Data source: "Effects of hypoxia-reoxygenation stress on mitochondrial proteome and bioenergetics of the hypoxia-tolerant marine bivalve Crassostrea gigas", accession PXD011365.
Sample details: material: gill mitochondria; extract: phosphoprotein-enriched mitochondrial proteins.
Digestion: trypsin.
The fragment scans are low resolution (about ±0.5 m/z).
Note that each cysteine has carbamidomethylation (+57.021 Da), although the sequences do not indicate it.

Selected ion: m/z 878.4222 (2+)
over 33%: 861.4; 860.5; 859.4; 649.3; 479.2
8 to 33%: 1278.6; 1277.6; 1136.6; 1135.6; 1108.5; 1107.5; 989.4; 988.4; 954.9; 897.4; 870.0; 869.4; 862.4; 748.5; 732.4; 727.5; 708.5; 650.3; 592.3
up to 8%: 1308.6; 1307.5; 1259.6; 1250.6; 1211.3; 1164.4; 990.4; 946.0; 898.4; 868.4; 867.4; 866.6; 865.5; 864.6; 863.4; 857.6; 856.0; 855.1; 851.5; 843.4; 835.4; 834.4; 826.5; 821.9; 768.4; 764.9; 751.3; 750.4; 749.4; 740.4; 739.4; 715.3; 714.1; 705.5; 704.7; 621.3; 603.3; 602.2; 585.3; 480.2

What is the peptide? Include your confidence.
- LFSTGDFEPIGIGSCR (very strong)

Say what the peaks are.
ion	m/z
y4	479.2
y5	592.3
y6	649.3
y8	859.4
y9	988.4
y10	1135.6
y11	1250.6
y12	1307.5
y14 2+	748.5
y15 2+	821.9
b6	621.3
b7	768.4
b8	897.4
b10	1107.5
b11	1164.4
b12	1277.6
b6-H2O	603.3
b7-H2O	750.4
b12-H2O	1259.6
y4 13C	480.2
y6 13C	650.3
b8 13C	898.4
y9 13C	989.4
b10 13C	1108.5
y10 13C	1136.6
b12 13C	1278.6
y12 13C	1308.6

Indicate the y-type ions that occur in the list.
y4, y5, y6, y8, y9, y10, y11, y12, y14 and y15.

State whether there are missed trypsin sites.
The peptide contains none.

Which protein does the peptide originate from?
Tripartite motif-containing protein 3 (A0A8W8M528), residues 153 to 168; it is shared, with other genes numbering 1.